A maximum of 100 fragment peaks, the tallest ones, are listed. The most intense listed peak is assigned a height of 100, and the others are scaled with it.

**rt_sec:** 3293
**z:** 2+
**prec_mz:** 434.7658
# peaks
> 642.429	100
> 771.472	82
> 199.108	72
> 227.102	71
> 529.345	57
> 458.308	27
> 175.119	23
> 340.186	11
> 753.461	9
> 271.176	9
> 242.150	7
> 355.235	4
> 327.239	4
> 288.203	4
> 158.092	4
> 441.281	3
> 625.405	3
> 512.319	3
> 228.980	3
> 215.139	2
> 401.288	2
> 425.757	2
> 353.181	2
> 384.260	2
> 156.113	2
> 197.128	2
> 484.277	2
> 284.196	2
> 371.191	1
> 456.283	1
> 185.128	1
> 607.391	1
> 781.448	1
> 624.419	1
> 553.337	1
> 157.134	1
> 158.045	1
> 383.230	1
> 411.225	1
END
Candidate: IEPAVALR, probability 90%
Modifications: none
Chemical formula: C39H69N11O11
Matched intensity: 30%
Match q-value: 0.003
Observed mass: 867.517 Da
Stretches of unproven order: I1-P3, V5-A6
Peak labels:
m/z 175.119: y1
m/z 288.203: y2
m/z 458.308: y4
m/z 529.345: y5
m/z 340.186: b3
m/z 411.225: b4
m/z 158.092: y1-NH3
m/z 271.176: y2-NH3
m/z 441.281: y4-NH3
m/z 512.319: y5-NH3
m/z 215.139: a2
m/z 383.230: a4
m/z 425.757: precursor-H2O^2
m/z 242.150: internal AVA
m/z 284.196: internal VAL
m/z 355.235: internal AVAL

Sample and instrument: Sample details: organism: Metallosphaera javensis; material: whole cells; treatment: none (host monoculture). Proteins were proteolysed with trypsin. Instrument used: Orbitrap Exploris 480. Fragmentation used: HCD.